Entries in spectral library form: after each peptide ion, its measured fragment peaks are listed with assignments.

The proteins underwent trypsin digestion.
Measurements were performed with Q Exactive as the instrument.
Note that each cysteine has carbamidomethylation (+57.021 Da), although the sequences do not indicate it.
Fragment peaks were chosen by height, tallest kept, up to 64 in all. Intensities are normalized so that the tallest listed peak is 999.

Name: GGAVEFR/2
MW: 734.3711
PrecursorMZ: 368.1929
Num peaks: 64
55.0553 28
57.0709 136
70.0660 55
70.6658 33
71.0865 230
72.0818 804 Imm-V
84.0817 50
85.1020 128
86.0973 141
87.0561 220 a2
90.0922 29
101.0717 91 internal GA-28
102.0559 27 Imm-E
105.0343 24
110.0720 32
112.0878 29 Imm-R-17
113.0717 34
115.0509 305 b2
115.0873 24
120.0813 156 Imm-F
123.0448 21
129.0667 87 internal GA
129.1029 35
141.0665 364
143.1185 410 internal AV-28
156.9900 22
158.0929 86 a3
171.1135 150 internal AV
175.1197 262 y1
186.0882 463 b3
193.9668 54
197.0127 96
201.1236 44 internal VE-28
211.9774 84
215.0228 39
228.1361 25 internal GAV
229.1194 35 internal VE
230.0080 47
240.1356 30
240.9758 23
241.9765 38
241.9992 26
244.1787 32
248.9815 26
250.0293 43
257.1621 126 a4
260.0092 26
268.0405 95
275.6538 149 y4^2+
285.1585 25 b4
301.0396 26
305.1622 75 y2-17
319.0524 22
322.1888 635 y2
350.1730 56
359.1916 29 prec-18^2+
361.1132 31
416.1953 36
433.2227 105 y3-18
434.2022 38 y3-17
451.2319 999 y3
550.3015 622 y4
621.3389 163 y5
622.3333 34
Confidence: 0.99

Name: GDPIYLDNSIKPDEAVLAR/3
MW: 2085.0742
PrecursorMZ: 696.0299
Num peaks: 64
147.1129 51
169.1342 183
173.0559 55 b2
173.0927 78
173.1291 46
175.1192 91 y1
177.1129 60
178.0531 50
183.1500 530
185.1290 44
201.1243 53
210.0261 660
211.1449 191
213.1597 45
217.1377 240
218.1503 48
242.0008 42
244.1656 73
245.1326 58
270.1095 263 b3
308.1249 51
355.2020 44
374.2116 68 internal PIY
388.2571 184
391.1615 52
419.1573 74
435.7422 75 y8^2+
437.1693 71
480.2138 50
490.1972 214
499.7918 67 y9^2+
508.2059 149
544.3473 276
593.2591 74
593.8338 197
638.6871 181 y17^3+
656.8735 155 y12^2+
657.4334 208
660.6541 69
675.3271 153
681.0029 63
681.3313 206
687.3650 76
690.0082 59
714.3797 131 y13^2+
751.4009 69
768.4680 243
770.9241 312 y14^2+
785.4908 423
786.4157 193
803.4019 53
843.4581 54 y15-18^2+
852.4543 999 y15^2+
870.4749 811 y8
884.5562 479
886.4830 88
908.9982 64 y16^2+
909.4979 210
921.9973 369
955.5969 395
988.0295 58
998.5806 276 y9
1056.6438 367
1111.6484 65 y10
Confidence: 0.99